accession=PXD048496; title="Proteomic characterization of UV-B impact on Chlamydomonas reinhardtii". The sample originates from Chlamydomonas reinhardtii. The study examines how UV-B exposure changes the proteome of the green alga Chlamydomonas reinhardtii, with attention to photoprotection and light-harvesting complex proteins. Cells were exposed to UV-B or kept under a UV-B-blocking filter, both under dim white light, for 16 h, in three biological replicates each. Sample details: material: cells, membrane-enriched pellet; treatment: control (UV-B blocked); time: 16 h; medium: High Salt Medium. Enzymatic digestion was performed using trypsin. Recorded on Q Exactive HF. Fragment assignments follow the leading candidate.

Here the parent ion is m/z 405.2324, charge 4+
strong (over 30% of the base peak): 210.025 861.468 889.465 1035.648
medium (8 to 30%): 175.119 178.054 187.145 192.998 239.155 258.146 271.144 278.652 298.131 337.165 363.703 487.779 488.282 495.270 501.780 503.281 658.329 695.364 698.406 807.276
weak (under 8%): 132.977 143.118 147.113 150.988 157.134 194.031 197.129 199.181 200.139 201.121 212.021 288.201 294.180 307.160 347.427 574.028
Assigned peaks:
147.113: y(1)+ +K
503.281: y(4)+ +NLE
278.652: b(4)++
307.160: b(5)++ +G
363.703: b(6)++ +I
889.465: b(7)+ +Y
501.780: b(8)++ +I
258.146: y(2)-H2O+
861.468: a(7)+
Best hit: RRQDGIYIINLEK
Assignment confidence: secure
Formula: C71H120N22O21
Calculated mass: 1616.8998 Da
Precursor error: +0.4 ppm
Matched intensity: 40%
Cleavages seen: 7 of 12
Source protein: Small ribosomal subunit protein uS2 (CHLREDRAFT_126059, A8IB25)
Neutral mass: 1616.900 Da